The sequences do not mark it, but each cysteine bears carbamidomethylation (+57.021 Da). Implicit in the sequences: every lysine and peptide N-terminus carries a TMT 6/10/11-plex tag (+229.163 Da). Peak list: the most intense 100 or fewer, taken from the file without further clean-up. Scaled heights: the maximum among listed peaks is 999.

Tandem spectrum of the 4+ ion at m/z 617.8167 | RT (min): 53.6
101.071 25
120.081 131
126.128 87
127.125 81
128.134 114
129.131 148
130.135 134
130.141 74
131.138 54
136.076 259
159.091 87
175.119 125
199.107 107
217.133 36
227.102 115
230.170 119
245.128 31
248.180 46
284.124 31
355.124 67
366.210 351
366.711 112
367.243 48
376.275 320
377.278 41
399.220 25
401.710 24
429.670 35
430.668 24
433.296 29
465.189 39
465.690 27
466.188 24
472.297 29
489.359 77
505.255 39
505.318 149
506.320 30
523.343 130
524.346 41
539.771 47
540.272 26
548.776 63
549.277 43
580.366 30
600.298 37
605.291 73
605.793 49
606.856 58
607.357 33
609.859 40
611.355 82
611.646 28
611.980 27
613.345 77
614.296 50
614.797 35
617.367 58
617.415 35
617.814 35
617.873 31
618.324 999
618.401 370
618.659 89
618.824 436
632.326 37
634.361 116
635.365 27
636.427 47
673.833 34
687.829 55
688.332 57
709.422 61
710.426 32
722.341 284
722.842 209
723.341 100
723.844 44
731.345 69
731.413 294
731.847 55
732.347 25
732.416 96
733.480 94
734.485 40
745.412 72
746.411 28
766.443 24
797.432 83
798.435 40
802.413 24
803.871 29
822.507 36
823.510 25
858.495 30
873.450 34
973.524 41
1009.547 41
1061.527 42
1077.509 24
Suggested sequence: MLHWPDSMFSYIPEEK
P(correct): 0.99
Monoisotopic mass: 2467.2322 Da | Precursor error: +2.2 ppm | Matched intensity: 54% | Cleavages seen: 11 of 15 | Measured neutral mass: 2467.238 Da
Ions assigned: 366.210 -> y4++; 376.275 -> y1; 731.413 -> y4; 722.341 -> b10-H2O++; 136.076 -> Imm-Y; 722.842 -> b10-H2O++ M+1; 505.318 -> y2; 129.131 -> reporter ion; 130.135 -> reporter ion; 120.081 -> Imm-F; 230.170 -> intact tag; 634.361 -> y3; 227.102 -> int PE; 128.134 -> reporter ion; 366.711 -> y4++ M+1; 199.107 -> int PE-CO; 723.341 -> b10-H2O++ M+2; 732.416 -> y4 M+1; 159.091 -> Imm-W; 126.128 -> reporter ion; 797.432 -> b4; 611.355 -> b3; 127.125 -> reporter ion; 130.141 -> reporter ion; 605.291 -> b8-H2O++; 731.345 -> b10++; 548.776 -> b7++; 688.332 -> b9++ M+1; 731.847 -> b10++ M+1; 687.829 -> b9++; 131.138 -> reporter ion; 614.296 -> b8++; 605.793 -> b8-H2O++ M+1; 539.771 -> b7-H2O++; 723.844 -> b10-H2O++ M+3; 549.277 -> b7++ M+1; 377.278 -> y1 M+1; 798.435 -> b4 M+1; 505.255 -> b6++; 614.797 -> b8++ M+1; 617.814 -> precursor++++; 506.320 -> y2 M+1; 803.871 -> b11-H2O++; 635.365 -> y3 M+1; 540.272 -> b7-H2O++ M+1; 732.347 -> b10++ M+2; 399.220 -> b4++

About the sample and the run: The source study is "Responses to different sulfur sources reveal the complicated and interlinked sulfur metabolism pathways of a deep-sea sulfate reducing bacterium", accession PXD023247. Organism of origin: Oceanidesulfovibrio marinus. Protease for the digest: trypsin. Instrument = Q Exactive Plus; fragmentation = HCD.